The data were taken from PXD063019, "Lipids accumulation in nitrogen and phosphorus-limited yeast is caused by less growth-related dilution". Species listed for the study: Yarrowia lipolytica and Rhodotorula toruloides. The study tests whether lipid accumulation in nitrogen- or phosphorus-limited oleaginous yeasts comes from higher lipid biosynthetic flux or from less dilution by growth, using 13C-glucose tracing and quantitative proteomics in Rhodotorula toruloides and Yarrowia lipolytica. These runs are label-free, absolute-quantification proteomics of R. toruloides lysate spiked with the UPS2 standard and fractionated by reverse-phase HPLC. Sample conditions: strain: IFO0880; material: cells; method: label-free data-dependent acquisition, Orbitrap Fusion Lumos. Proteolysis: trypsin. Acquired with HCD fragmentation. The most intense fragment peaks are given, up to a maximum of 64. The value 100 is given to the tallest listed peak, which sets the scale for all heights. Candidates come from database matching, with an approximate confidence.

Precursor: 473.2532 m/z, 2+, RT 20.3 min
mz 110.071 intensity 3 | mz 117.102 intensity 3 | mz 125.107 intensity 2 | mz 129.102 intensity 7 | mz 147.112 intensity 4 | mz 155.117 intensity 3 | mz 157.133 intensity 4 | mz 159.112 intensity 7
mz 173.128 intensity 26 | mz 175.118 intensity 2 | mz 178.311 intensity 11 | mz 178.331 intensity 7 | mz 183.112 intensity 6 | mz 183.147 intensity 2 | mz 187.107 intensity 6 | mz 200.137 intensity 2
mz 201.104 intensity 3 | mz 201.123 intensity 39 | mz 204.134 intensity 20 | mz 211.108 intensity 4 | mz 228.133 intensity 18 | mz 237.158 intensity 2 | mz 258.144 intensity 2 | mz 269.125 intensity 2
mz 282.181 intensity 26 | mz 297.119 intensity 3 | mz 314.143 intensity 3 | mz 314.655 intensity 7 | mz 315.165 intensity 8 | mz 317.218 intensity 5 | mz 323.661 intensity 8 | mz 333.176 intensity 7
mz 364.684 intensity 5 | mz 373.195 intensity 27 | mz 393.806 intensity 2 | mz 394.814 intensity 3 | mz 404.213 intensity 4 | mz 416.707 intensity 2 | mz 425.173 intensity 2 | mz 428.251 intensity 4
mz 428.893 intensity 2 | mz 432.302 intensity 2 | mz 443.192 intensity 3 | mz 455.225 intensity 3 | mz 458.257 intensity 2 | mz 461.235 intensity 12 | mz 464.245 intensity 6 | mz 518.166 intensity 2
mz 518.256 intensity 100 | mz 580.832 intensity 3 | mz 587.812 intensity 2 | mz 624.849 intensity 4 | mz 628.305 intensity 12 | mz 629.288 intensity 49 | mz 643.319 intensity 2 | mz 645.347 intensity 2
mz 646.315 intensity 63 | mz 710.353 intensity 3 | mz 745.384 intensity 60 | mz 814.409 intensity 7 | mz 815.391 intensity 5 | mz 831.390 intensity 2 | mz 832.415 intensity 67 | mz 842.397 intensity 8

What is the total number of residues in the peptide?
10 residues in total.

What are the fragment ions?
147.112 = y(1)+ +K, 204.134 = y(2)+ +G, 333.176 = y(3)+ +E, 404.213 = y(4)+ +A, 461.235 = y(5)+ +G, 518.256 = y(6)+ +G, 646.315 = y(7)+ +Q, 323.661 = y(7)++, 745.384 = y(8)+ +V, 373.195 = y(8)++, 832.415 = y(9)+ +S, 416.707 = y(9)++, 201.123 = b(2)+ +LS, 428.251 = b(4)+ +VQ, 129.102 = y(1)-H2O+, 187.107 = y(2)-NH3+, 315.165 = y(3)-H2O+, 628.305 = y(7)-H2O+, 629.288 = y(7)-NH3+, 314.655 = y(7)-H2O++, 364.684 = y(8)-NH3++, 814.409 = y(9)-H2O+, 815.391 = y(9)-NH3+, 183.112 = b(2)-H2O+, 282.181 = b(3)-H2O+, 173.128 = a(2)+, 464.245 = p-H2O++, 200.137 = VQ-CO internal, 228.133 = VQ internal, 314.143 = QGGA internal

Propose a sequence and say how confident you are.
LSVQGGAEGK, 0.99

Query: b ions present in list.
b2 and b4.

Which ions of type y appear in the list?
y1, y2, y3, y4, y5, y6, y7, y8 and y9.

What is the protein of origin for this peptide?
RNA ligase (FGENESH: predicted gene_10.141, A0A0K3CKH5, Rhodotorula toruloides), residues 79 to 88.